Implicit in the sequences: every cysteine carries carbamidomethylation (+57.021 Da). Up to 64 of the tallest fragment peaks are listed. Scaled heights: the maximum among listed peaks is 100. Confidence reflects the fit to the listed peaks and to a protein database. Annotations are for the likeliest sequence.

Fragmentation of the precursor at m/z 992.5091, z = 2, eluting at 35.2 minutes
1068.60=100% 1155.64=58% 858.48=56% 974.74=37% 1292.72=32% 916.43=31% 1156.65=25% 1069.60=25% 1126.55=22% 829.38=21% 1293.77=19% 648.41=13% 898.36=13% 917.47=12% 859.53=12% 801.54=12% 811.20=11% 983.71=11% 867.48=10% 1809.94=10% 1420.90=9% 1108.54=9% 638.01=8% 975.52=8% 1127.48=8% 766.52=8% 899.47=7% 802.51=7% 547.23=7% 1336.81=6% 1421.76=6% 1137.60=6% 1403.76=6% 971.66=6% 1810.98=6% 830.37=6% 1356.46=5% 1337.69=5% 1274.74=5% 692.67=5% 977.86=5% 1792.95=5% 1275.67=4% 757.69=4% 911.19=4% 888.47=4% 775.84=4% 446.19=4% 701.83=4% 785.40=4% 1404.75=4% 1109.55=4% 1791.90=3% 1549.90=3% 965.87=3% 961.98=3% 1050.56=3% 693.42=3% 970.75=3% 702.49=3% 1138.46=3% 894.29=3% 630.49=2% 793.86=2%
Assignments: 1068.60 is y(10), 1155.64 is y(11), 858.48 is y(8), 1292.72 is y(12), 916.43 is b(8), 1156.65 is y(11) 13C, 1069.60 is y(10) 13C, 1126.55 is b(10), 829.38 is b(7), 1293.77 is y(12) 13C, 648.41 is y(6), 898.36 is b(8)-H2O, 917.47 is b(8) 13C, 859.53 is y(8) 13C, 801.54 is a(7), 811.20 is y(15)++, 983.71 is precursor-H2O++, 867.48 is y(16)++, 1809.94 is b(17), 1420.90 is y(13), 1108.54 is b(10)-H2O, 638.01 is y(12)-H2O++, 1127.48 is b(10) 13C, 766.52 is y(14)-H2O++, 1336.81 is b(12), 1421.76 is y(13) 13C, 1137.60 is y(11)-H2O, 1403.76 is y(13)-NH3, 971.66 is y(9), 1810.98 is b(17) 13C, 830.37 is b(7) 13C, 1337.69 is b(12) 13C, 1274.74 is y(12)-H2O, 1792.95 is b(17)-NH3, 911.19 is y(17)++, 888.47 is a(8), 446.19 is y(4), 1404.75 is y(13)-NH3 13C, 1791.90 is b(17)-H2O, 1549.90 is y(14), 1050.56 is y(10)-H2O, 1138.46 is y(11)-H2O 13C
Leading candidate: YSIAEQHSPLPLTTGVDR [99%]
Formula: C87H138N24O29
Monoisotopic mass: 1983.0062 Da
Error: -1.3 ppm
Backbone bonds with an ion: 13 of 17
From protein: Uncharacterized protein (30M24.380, Q586P5)
Species: Trypanosoma brucei
Stretches of unproven order: P11-L12, G15-D17

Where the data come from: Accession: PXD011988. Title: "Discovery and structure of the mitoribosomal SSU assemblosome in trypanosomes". Sampled organism(s): Trypanosoma brucei brucei TREU927. Sample details: strain: TREU927; material: affinity-purified mitoribosomal small subunit assembly intermediate. The protein sample was treated with trypsin for digestion. Data acquired on LTQ Orbitrap Elite. Fragments were measured at unit resolution, so match them within 0.5 m/z.